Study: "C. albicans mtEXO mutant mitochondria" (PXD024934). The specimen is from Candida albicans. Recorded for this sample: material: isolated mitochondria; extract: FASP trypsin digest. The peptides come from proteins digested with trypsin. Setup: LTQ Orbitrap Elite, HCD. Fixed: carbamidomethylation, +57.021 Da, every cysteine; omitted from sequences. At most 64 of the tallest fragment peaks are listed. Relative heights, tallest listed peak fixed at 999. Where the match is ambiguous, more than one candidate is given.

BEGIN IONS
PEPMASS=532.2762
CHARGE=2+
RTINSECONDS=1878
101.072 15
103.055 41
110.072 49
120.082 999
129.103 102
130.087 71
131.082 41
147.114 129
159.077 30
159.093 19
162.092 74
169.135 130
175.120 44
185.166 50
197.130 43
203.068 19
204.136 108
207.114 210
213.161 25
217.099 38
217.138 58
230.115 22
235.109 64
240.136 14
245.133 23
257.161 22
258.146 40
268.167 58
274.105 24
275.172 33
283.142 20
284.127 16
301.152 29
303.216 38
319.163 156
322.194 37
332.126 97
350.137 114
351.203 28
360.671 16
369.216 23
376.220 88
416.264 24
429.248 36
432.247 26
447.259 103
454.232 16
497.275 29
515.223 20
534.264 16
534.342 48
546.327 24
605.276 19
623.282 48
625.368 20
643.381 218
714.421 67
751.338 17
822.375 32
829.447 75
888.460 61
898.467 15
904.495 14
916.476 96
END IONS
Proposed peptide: FSDAPVATQK
Assignment confidence: confident
Lower-ranked matches: none
Monoisotopic mass: 1062.5346 Da; Explained intensity: 73%; Cleavages seen: 9 of 9; Protein's organism: Candida albicans; Observed mass: 1062.538 Da
Annotation: 120.082 = Imm-F, 643.381 = y_6, 207.114 = a_2, 169.135 = int(PV-CO), 147.114 = y_1, 350.137 = b_3, 447.259 = y_4, 129.103 = y_1-H2O, 332.126 = b_3-H2O, 916.476 = y_9, 376.220 = y_3, 829.447 = y_8, 130.087 = y_1-NH3, 714.421 = y_7, 235.109 = b_2, 268.167 = int(APV), 197.130 = int(PV), 258.146 = y_2-NH3, 217.099 = b_2-H2O, 322.194 = y_6^2, 429.248 = y_4-H2O, 275.172 = y_2, 301.152 = int(ATQ), 497.275 = int(PVATQ), 274.105 = int(SDA), 546.327 = y_5, 369.216 = int(PVAT), 230.115 = int(TQ), 257.161 = y_2-H2O, 283.142 = int(ATQ-H2O), 625.368 = y_6-H2O, 203.068 = int(SD), 284.127 = int(DAP), 101.072 = Imm-Q, 898.467 = y_9-H2O